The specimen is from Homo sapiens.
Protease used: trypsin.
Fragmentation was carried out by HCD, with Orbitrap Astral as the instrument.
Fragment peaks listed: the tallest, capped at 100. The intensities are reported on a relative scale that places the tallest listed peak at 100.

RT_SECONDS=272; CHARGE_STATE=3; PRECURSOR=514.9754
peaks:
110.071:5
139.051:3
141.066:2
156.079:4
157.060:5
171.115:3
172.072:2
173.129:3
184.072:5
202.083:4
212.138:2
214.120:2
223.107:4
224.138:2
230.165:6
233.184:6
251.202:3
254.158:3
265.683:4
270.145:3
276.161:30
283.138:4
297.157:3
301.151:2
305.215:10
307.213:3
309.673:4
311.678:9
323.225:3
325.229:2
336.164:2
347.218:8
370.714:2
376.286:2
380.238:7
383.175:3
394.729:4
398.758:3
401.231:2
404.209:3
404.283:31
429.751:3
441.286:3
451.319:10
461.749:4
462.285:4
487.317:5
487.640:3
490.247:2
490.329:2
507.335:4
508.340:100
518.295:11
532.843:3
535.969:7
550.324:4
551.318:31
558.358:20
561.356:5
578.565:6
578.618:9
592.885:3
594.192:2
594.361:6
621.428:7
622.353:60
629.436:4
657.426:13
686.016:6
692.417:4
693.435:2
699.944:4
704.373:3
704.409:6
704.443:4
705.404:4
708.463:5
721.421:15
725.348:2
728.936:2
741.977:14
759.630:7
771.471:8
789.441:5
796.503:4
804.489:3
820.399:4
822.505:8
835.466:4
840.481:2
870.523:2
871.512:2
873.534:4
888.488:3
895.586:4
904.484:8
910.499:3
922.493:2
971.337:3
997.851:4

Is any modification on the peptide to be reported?
Reportable modification: yes; a TMTpro tag on the N-terminus, oxidation on M2 and a TMTpro tag on K9.

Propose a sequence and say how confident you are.
* [TMTpro]-VM[Oxidation]AVNSIGK[TMTpro] (99%)

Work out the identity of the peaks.
mz,ion
451.319,y1
508.340,y2
621.428,y3
708.463,y4
822.505,y5
404.283,b1
551.318,b2
622.353,b3
721.421,b4
835.466,b5
922.493,b6
490.329,y2-18
804.489,y5-18
487.317,b2-64
558.358,b3-64
657.426,b4-64
771.471,b5-64
904.484,b6-18
376.286,a1
594.361,a3
184.072,internal NS-18
202.083,internal NS
214.120,internal VN
283.138,internal VNS-18
301.151,internal VNS
305.215,intact tag

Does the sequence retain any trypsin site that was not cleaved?
None present.

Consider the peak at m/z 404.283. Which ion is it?
m/z: 404.283 | Ion: b1 | Description: the first residue (V), charge 1+

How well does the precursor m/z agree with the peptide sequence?
The error is -3.4 ppm, given a calculated m/z of 514.9772.

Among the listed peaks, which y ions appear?
y1, y2, y3, y4 and y5.